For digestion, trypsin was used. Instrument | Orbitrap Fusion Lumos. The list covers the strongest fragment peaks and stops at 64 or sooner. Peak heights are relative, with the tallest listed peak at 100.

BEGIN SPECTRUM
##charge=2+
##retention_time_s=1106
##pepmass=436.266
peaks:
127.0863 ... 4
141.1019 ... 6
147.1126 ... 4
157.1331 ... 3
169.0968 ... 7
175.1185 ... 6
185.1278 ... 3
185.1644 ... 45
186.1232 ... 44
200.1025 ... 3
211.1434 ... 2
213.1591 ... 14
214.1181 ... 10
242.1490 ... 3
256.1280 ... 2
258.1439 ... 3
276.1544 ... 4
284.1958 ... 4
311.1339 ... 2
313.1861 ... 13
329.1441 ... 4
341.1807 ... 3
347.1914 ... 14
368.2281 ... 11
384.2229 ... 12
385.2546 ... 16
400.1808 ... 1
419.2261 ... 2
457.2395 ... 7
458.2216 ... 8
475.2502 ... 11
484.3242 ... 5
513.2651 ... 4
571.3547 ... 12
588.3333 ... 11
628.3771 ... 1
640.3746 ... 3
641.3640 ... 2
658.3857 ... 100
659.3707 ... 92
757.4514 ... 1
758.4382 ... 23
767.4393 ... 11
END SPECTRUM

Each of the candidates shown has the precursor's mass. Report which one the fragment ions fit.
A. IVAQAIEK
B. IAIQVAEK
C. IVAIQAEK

Choice C, IVAIQAEK. Matching b and y ions: 7 for A, 5 for B and 9 for C.

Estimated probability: 99%
Peak identities: 659.37 [y6]; 185.16 [a2]; 758.44 [y7]; 347.19 [y3]; 213.16 [b2]; 313.19 [internal AIQ]; 384.22 [internal AIQA]; 475.25 [y4]; 588.33 [y5]; 458.22 [y4-NH3]; 457.24 [y4-H2O]; 276.15 [y2]; 147.11 [y1]; 329.14 [internal QAE]; 284.20 [b3]; 258.14 [y2-H2O]; 157.13 [internal AI-CO]; 185.13 [internal AI]; 200.10 [internal QA]; 242.15 [internal IQ]; 311.13 [internal QAE-H2O]; 641.36 [y6-H2O]
Looks chimeric with: NVSSVPIR, 2+, precursor 436.25. Ions: 175.12 [y1]; 214.12 [b2]; 385.25 [y3]; 484.32 [y4]; 571.35 [y5]; 658.39 [y6]; 757.45 [y7]